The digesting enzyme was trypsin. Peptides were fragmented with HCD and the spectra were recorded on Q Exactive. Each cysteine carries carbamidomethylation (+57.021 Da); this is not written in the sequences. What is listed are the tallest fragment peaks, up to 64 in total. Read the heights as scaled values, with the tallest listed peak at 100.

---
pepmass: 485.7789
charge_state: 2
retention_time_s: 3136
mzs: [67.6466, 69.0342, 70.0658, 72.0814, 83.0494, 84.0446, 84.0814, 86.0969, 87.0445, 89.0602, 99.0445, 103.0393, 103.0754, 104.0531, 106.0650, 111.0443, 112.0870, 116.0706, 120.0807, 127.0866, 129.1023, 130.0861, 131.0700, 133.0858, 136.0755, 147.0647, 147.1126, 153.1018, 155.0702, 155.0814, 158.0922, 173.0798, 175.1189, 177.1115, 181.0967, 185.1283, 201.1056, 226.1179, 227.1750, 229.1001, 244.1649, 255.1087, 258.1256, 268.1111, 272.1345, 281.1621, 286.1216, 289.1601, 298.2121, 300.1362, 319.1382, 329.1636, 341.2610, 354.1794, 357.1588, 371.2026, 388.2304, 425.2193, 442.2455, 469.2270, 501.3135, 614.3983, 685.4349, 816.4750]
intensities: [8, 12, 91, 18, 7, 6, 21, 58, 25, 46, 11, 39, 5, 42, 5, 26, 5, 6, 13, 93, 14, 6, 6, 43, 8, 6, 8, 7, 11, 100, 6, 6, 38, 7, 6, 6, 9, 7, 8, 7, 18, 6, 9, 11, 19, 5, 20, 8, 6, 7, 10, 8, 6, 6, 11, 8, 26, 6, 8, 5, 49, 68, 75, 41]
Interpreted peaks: y1+ +R at 175.1189; y2+ +N at 289.1601; y3+ +V at 388.2304; y4+ +L at 501.3135; y5+ +L at 614.3983; y6+ +A at 685.4349; y7+ +M at 816.4750; b2+ +GP at 155.0814; b3+ +M at 286.1216; b4+ +A at 357.1588; y1-NH3+ at 158.0922; y2-NH3+ at 272.1345; y3-NH3+ at 371.2026; b3-H2O+ at 268.1111; a2+ at 127.0866; a3+ at 258.1256; a4+ at 329.1636; AL internal at 185.1283; PM-CO internal at 201.1056; LL internal at 227.1750; PM internal at 229.1001; ALL internal at 298.2121; PMA internal at 300.1362; immonium P at 70.0658; immonium V at 72.0814; immonium L/I at 86.0969; immonium M at 104.0531; immonium R-NH3 at 112.0870
Peptide matches:
1) GPMALLVNR (99%)
Modifications: none
Chemical formula: C42H75N13O11S
Calculated monoisotopic mass: 969.5430 Da
Error: +0.3 ppm
Explained intensity: 66%
Cleavages seen: 7 of 8
Observed mass: 969.543 Da
Order not fixed by the main ion series: G1-P2